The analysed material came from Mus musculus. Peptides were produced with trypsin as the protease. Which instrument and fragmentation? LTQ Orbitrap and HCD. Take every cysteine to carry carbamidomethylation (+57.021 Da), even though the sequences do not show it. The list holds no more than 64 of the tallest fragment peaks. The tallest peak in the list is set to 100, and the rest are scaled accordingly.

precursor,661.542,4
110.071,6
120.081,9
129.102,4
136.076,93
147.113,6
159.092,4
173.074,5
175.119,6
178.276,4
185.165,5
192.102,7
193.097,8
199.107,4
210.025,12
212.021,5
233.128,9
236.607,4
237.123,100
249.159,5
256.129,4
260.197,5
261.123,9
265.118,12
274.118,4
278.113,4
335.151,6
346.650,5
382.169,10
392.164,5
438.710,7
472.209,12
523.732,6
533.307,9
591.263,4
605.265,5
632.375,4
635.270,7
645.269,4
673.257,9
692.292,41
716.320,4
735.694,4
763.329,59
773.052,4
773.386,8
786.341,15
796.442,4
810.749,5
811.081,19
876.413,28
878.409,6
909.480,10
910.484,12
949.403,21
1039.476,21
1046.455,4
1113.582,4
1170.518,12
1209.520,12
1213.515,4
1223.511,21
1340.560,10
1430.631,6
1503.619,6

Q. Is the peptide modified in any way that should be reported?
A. Negative.

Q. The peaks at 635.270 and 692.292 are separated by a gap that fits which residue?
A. It works out to 57.022, which fits glycine (G) (residue mass 57.021).

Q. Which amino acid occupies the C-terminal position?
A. Residue: arginine (R).

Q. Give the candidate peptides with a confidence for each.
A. TYYQDEHIYPYMYLAGYHCR, probability 99%

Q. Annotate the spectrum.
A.
237.123: a2
136.076: imm(Y)
763.329: y6
692.292: y5
876.413: y7
1039.476: y8
1170.518: y9
265.118: b2
472.209: y3
382.169: y6^2+
261.123: int. YP
233.128: int. YP-CO
635.270: y4
438.710: y7^2+
175.119: y1
1430.631: y11
110.071: imm(H)
335.151: y2
346.650: y5^2+
392.164: int. PYM
236.607: y3^2+
1213.515: b9

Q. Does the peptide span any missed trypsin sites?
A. Zero.